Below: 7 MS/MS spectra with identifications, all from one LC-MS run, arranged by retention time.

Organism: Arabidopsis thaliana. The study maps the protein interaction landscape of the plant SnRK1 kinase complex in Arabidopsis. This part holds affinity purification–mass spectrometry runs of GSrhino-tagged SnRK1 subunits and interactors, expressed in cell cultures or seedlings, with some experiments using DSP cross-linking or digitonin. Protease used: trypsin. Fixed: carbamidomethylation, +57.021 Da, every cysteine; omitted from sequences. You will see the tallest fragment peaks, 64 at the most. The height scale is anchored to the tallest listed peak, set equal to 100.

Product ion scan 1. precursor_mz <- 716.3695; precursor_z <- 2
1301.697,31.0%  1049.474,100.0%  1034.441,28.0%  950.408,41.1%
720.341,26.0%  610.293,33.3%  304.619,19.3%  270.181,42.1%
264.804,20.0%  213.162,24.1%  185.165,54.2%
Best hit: LVGIVDDDGGKESK, 0.90
Backbone bonds with an ion: 4 of 13
Identified fragments: 185.165 = a2 | 213.162 = b2 | 270.181 = b3 | 610.293 = y12 2+ | 950.408 = y9 | 1049.474 = y10

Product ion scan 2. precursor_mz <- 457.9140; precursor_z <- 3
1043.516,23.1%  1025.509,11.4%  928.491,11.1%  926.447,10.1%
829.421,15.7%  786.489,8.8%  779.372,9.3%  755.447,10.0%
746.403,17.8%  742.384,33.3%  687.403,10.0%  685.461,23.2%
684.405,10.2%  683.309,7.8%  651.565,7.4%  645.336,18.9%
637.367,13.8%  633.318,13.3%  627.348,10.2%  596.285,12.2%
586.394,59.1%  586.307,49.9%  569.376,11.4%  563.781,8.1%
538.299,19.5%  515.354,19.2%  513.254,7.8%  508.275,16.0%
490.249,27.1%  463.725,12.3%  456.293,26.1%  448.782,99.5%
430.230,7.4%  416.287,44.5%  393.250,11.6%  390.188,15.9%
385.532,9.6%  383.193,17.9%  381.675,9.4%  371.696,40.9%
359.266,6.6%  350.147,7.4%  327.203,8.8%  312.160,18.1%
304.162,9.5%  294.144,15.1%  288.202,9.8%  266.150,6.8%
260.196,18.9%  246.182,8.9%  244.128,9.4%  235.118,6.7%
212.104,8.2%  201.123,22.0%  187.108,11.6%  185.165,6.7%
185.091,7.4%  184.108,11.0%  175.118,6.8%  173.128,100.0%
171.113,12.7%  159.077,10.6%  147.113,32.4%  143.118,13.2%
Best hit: TVKDVSPHDFVK, 0.99
Backbone bonds with an ion: 10 of 11
Identified fragments: 147.113 = y1 | 173.128 = a2 | 201.123 = b2 | 246.182 = y2 | 350.147 = PHD internal | 371.696 = y6 2+ | 393.250 = y3 | 430.230 = KDVS internal | 490.249 = b9 2+ | 508.275 = y4 | 513.254 = y9-H2O 2+ | 563.781 = b10 2+ | 586.307 = y10 2+ | 596.285 = PHDFV internal | 645.336 = y5 | 742.384 = y6 | 829.421 = y7 | 928.491 = y8 | 1025.509 = y9-H2O | 1043.516 = y9

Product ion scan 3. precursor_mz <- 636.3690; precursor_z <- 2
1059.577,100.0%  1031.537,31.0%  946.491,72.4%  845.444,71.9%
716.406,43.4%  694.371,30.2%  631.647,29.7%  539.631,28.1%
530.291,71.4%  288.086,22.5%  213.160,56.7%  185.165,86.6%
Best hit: LVLTEGERLNK, 0.90
Backbone bonds with an ion: 4 of 10
Identified fragments: 185.165 = a2 | 213.160 = b2 | 530.291 = y9 2+ | 716.406 = y6 | 845.444 = y7 | 946.491 = y8 | 1059.577 = y9

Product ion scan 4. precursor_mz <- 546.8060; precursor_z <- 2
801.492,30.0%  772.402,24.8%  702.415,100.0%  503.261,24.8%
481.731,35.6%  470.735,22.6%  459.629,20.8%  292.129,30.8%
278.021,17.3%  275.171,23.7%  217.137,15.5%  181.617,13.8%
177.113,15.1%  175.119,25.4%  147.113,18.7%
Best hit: SGFVSGGLLGAK, 0.90
Backbone bonds with an ion: 4 of 11
Identified fragments: 147.113 = y1 | 275.171 = y3 | 292.129 = b3 | 702.415 = y8 | 801.492 = y9

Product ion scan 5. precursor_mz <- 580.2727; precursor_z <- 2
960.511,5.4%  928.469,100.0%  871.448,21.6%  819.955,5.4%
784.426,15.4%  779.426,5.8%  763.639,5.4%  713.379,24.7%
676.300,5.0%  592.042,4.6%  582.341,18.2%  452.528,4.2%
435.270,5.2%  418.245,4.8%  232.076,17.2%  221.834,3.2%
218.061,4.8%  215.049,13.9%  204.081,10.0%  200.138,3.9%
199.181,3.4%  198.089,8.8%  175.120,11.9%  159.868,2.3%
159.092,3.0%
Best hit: ACGSAMFFIR, 0.99
Backbone bonds with an ion: 7 of 9
Identified fragments: 175.120 = y1 | 204.081 = a2 | 218.061 = CG internal | 232.076 = b2 | 418.245 = y3-NH3 | 435.270 = y3 | 582.341 = y4 | 713.379 = y5 | 784.426 = y6 | 871.448 = y7 | 928.469 = y8

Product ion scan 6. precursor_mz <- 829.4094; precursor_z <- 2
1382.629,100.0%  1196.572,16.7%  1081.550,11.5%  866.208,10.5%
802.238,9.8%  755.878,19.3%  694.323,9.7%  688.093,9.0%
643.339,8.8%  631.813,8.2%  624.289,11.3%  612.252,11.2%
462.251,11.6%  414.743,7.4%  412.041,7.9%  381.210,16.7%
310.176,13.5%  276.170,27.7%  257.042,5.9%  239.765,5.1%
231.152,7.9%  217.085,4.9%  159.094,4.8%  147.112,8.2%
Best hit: FKWDDLTEEIAYK, 0.99
Backbone bonds with an ion: 7 of 12
Identified fragments: 147.112 = y1 | 159.094 = imm(W) | 276.170 = b2 | 310.176 = y2 | 381.210 = y3 | 462.251 = b3 | 755.878 = y12 2+ | 1081.550 = y9 | 1196.572 = y10 | 1382.629 = y11

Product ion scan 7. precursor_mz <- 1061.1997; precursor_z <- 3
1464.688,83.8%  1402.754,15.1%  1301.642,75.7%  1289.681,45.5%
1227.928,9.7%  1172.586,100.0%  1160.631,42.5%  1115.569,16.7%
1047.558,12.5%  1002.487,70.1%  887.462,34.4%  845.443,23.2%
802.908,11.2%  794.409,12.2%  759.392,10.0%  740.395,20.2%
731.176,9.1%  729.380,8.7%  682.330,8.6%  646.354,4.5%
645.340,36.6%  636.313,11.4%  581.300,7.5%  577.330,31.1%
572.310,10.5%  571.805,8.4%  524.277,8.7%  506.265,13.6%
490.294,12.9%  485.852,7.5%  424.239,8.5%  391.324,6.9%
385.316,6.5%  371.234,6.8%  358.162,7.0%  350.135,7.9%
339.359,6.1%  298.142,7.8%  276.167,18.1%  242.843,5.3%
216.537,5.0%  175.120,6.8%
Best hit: RTLSSTAQTTIEIDSLYEGIDFYSTITR, 0.99
Backbone bonds with an ion: 20 of 27
Identified fragments: 175.120 = y1 | 276.167 = y2 | 350.135 = YEG internal | 358.162 = EID internal | 371.234 = b3 | 490.294 = y4 | 524.277 = b10 2+ | 571.805 = b11-H2O 2+ | 572.310 = b11-NH3 2+ | 577.330 = y5 | 645.340 = b12 2+ | 646.354 = b6 | 740.395 = y6 | 759.392 = b14 2+ | 794.409 = b15-NH3 2+ | 802.908 = b15 2+ | 845.443 = b8 | 887.462 = y7 | 1002.487 = y8 | 1047.558 = b10 | 1115.569 = y9 | 1160.631 = b11 | 1172.586 = y10 | 1289.681 = b12 | 1301.642 = y11 | 1402.754 = b13 | 1464.688 = y12